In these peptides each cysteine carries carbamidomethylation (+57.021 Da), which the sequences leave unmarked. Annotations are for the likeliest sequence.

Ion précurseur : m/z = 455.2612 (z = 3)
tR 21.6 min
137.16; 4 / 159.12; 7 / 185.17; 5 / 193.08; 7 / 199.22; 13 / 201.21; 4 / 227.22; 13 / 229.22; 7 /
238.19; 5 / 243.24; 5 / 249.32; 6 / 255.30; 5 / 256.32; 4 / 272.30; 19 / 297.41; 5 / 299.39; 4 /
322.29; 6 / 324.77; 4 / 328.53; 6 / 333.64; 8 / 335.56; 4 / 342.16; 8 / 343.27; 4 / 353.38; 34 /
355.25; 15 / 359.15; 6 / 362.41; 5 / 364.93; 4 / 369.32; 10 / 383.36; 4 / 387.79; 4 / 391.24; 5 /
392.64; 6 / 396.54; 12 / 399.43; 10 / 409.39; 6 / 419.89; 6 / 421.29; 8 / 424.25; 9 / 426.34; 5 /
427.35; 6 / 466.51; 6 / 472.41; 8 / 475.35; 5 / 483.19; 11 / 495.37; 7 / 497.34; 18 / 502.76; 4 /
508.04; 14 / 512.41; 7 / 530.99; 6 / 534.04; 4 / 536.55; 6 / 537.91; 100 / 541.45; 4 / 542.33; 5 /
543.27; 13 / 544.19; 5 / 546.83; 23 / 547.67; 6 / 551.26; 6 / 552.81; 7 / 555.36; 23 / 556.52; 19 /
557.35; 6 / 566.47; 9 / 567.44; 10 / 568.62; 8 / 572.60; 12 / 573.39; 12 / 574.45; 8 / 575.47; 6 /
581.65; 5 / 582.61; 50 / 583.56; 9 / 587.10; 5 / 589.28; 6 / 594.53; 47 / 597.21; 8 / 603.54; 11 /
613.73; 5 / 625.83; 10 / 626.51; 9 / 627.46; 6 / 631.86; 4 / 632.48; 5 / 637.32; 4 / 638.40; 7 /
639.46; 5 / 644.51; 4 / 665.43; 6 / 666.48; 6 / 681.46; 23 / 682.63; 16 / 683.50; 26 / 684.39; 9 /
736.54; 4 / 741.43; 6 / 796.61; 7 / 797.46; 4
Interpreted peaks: [(353.38, "y3"), (567.44, "y5"), (796.61, "y8"), (546.83, "y11^2"), (603.54, "y12^2"), (159.12, "b2"), (272.30, "b3"), (369.32, "b4"), (537.91, "y11-H2O^2"), (594.53, "y12-H2O^2"), (497.34, "b11-H2O^2")]
Best hit: SALPAQSAATLPAR(+10) (confidence 99%)
Mods: a heavy SILAC label on R14; Chemical formula: C52[13C]6H100N14[15N]4O19; Precursor mass error: +9.0 ppm; Cleavages seen: 6 of 13; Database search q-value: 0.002; Source protein: Spectrin beta chain, non-erythrocytic 1 (Sptbn1, Q62261); Position in protein: 2177-2190; Organism: Mus musculus; Precursor neutral mass: 1362.762 Da; Order not fixed by the main ion series: S1-A2, A5-Q6, S7-A9, T10-L11, P12-R14

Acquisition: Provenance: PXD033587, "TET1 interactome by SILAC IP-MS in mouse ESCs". The sample was sourced from Mus musculus. The sample: material: embryonic stem cells; silac mix: empty vector IP (light) vs Tet1 FLAG IP (heavy). Cleavage enzyme: trypsin. Spectra were recorded on LTQ Orbitrap Velos using CID fragmentation. MS2 resolution: low (0.5 m/z tolerance).